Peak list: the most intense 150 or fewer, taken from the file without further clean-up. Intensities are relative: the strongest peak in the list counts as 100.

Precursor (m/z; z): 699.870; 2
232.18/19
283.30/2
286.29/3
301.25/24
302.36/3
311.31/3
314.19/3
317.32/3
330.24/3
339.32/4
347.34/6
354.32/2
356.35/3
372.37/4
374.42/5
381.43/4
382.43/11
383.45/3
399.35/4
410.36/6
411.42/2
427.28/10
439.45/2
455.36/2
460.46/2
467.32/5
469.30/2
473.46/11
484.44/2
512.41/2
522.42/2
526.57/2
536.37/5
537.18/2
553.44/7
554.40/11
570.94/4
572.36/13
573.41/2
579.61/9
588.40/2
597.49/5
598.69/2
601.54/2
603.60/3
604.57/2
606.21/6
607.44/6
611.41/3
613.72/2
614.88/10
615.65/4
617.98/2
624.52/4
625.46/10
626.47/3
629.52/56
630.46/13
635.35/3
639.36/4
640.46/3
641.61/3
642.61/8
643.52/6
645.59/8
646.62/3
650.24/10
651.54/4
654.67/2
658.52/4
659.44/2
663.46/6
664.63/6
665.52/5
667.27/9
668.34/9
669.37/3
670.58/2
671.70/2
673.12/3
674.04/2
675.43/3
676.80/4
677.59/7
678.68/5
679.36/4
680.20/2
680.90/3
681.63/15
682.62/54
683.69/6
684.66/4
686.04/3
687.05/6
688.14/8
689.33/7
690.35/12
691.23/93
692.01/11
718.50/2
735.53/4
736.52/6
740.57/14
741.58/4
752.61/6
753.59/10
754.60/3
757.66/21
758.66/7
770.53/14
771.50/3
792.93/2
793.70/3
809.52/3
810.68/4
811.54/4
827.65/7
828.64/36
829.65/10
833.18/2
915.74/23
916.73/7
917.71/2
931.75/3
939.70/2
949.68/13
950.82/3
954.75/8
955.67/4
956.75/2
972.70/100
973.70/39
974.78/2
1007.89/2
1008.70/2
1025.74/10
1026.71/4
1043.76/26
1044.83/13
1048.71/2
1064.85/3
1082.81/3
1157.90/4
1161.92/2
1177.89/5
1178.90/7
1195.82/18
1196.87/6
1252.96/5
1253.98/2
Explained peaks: 317.32 y3, 374.42 y4, 629.52 y7, 757.66 y8, 828.64 y9, 915.74 y10, 972.70 y11, 1043.76 y12, 579.61 y13^2, 356.35 b4, 427.28 b5, 484.44 b6, 642.61 b8, 770.53 b9, 827.65 b10, 1195.82 b14, 740.57 y8-17, 339.32 b4-17, 410.36 b5-17, 467.32 b6-17, 553.44 b7-18, 554.40 b7-17, 624.52 b8-18, 625.46 b8-17, 752.61 b9-18, 753.59 b9-17, 1008.70 b12-17, 1025.74 b12 or y12-18, 691.23 p-18^2, 626.47 b8-17 isotope, 630.46 y7 isotope, 741.58 y8-17 isotope, 754.60 b9-17 isotope, 758.66 y8 isotope, 771.50 b9 isotope, 829.65 y9 isotope, 916.73 y10 isotope, 973.70 y11 isotope, 1044.83 y12 isotope, 1196.87 b14 isotope
Top candidate: LGANAGSAQGPTGLGK, probability 0.99
Mods: none
Monoisotopic mass: 1397.7263 Da
Explained intensity: 53%
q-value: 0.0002
Residues the ladder does not order: L1-A3, P11-T12, G15-K16

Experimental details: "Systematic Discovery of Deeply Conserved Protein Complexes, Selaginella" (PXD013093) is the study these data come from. Organism of origin: Selaginella moellendorffii. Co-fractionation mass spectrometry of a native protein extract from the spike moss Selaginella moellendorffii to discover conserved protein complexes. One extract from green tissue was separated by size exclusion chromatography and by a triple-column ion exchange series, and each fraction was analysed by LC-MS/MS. Protease used: trypsin. Mass spectrometer used: Orbitrap Fusion Lumos. Fragment m/z values are accurate only to about 0.5.